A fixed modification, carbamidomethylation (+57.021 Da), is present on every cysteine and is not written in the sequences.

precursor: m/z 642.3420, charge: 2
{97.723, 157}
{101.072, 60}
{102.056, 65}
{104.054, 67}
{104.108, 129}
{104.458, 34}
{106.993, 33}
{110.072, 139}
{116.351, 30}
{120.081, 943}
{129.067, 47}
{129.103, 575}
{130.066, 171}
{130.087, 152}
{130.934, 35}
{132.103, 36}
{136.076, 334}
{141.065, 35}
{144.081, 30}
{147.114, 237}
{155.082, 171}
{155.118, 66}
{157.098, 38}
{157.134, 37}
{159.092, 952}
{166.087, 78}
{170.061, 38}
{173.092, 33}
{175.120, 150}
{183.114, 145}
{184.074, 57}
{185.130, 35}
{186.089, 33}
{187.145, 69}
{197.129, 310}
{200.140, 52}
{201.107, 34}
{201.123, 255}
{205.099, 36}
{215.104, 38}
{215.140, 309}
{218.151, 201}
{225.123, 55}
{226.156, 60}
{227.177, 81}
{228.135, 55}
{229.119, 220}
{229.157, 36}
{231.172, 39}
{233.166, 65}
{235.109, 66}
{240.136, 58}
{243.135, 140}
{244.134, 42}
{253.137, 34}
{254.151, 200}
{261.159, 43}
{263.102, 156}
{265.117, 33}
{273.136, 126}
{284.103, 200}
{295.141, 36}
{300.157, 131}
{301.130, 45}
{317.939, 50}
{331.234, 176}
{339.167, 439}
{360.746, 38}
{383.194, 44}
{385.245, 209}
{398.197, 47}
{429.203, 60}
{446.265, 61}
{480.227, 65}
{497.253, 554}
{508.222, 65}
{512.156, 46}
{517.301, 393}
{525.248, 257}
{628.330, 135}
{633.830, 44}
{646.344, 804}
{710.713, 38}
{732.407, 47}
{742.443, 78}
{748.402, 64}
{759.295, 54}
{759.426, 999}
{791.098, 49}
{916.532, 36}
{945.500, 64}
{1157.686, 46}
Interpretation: [-17.0265]-QLNWLEADLAK
Confidence: 0.99
Other candidates: none close
Chemical formula: C59H90N14O18
Calculated monoisotopic mass: 1282.6558 Da
Mass error: +10.7 ppm
Matched intensity: 60%
Protein match: Purple acid phosphatase (NEMVEDRAFT_v1g208279, A7S863)
Position in protein: 272-282
Taxon: Nematostella vectensis
Measured neutral mass: 1282.669 Da
Order not fixed by the main ion series: Q1-L2
Explained peaks:
101.072,immonium Q
102.056,immonium E
129.103,y1-H2O
130.087,y1-NH3
147.114,y1
157.134,internal LA-CO
159.092,immonium W
185.130,internal LA
197.129,a2
200.140,y2-H2O
201.123,y2-NH3
215.140,internal LE-CO
218.151,y2
225.123,b2
228.135,internal LN
229.119,internal DL
243.135,internal LE
273.136,internal NW-CO
300.157,internal ADL
301.130,internal NW
331.234,y3
339.167,b3
429.203,internal LEAD
446.265,y4
497.253,a4
508.222,b4-NH3
517.301,y5
525.248,b4
628.330,y6-H2O
633.830,p-NH3²⁺
646.344,y6
759.426,y7
945.500,y8

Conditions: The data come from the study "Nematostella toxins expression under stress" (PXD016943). Sample source (organism): Nematostella vectensis. Experimental condition: material: whole polyps (3 females pooled); strain: North Carolina population; treatment: control (20 °C, normal conditions). Digestion: trypsin. Spectra from Q Exactive, fragmentation method HCD.